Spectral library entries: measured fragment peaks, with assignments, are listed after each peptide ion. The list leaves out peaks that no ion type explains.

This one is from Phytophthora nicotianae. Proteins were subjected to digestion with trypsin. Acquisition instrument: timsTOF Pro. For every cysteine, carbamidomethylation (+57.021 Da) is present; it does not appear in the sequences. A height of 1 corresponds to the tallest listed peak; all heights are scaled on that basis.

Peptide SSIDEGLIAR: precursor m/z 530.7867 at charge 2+
[270.145,0.03] <b3-H2O>; [288.159,0.02] <b3>; [358.162,0.01] <int. IDE>; [359.241,0.02] <y3>; [385.178,0.01] <b4-H2O>; [403.190,0.05] <b4>; [415.183,0.03] <int. IDEG>; [443.752,0.02] <y8++>; [472.334,0.02] <y4>; [658.394,0.25] <y6>;
[755.397,0.04] <y7-H2O>; [773.419,1.00] <y7>; [886.504,0.23] <y8>; [973.547,0.05] <y9>
Assignment confidence: secure, 99%